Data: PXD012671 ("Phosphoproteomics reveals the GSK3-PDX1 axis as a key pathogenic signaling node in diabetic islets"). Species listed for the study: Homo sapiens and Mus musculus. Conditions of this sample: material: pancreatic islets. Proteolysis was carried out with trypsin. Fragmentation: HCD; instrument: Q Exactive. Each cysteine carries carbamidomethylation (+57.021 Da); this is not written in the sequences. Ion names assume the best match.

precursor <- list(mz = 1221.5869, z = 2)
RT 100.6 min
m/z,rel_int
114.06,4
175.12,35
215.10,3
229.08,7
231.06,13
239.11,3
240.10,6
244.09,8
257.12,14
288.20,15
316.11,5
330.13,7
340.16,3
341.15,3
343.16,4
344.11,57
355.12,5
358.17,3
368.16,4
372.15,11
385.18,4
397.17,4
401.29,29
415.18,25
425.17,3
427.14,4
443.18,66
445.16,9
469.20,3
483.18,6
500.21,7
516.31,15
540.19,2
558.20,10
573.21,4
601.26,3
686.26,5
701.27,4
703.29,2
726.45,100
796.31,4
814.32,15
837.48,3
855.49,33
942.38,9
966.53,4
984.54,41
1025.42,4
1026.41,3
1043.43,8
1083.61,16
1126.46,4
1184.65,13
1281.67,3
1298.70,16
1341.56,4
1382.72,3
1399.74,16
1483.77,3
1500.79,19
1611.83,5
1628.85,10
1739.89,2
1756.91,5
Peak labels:
y_1 175.12
y_2 288.20
y_3 401.29
y_4 516.31
y_6 726.45
y_7 855.49
y_8 984.54
y_9 1083.61
y_10 1184.65
y_11 1298.70
y_12 1399.74
y_13 1500.79
y_14 1628.85
y_15 1756.91
b_1 114.06
b_2 229.08
b_3 344.11
b_4 443.18
b_5 558.20
b_6 686.26
b_7 814.32
b_8 942.38
b_9 1043.43
y_7-H2O 837.48
y_8-H2O 966.53
y_11-NH3 1281.67
y_12-NH3 1382.72
y_13-NH3 1483.77
y_14-NH3 1611.83
y_15-NH3 1739.89
b_4-H2O 425.17
b_5-H2O 540.19
b_7-H2O 796.31
b_9-H2O 1025.42
b_9-NH3 1026.41
b_10-H2O 1126.46
b_12-H2O 1341.56
a_3 316.11
a_4 415.18
int. DV 215.10
int. DD 231.06
int. DQ 244.09
int. QQ 257.12
int. DDV 330.13
int. QQT-H2O 340.16
int. VDQ 343.16
int. QQT 358.17
int. DQQ 372.15
int. QQQ 385.18
int. DDVD 445.16
int. DQQQ 500.21
Putative peptide: [Acetyl]-ADDVDQQQTTNTVEEPLDLIR (high)
Precursor error: +1.4 ppm
Share of listed intensity explained: 93%
Backbone bonds with an ion: 19 of 20
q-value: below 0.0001
From protein: U6 snRNA-associated Sm-like protein LSm3 (LSM3, P62310)
Position in protein: 2-22
Neutral mass: 2441.159 Da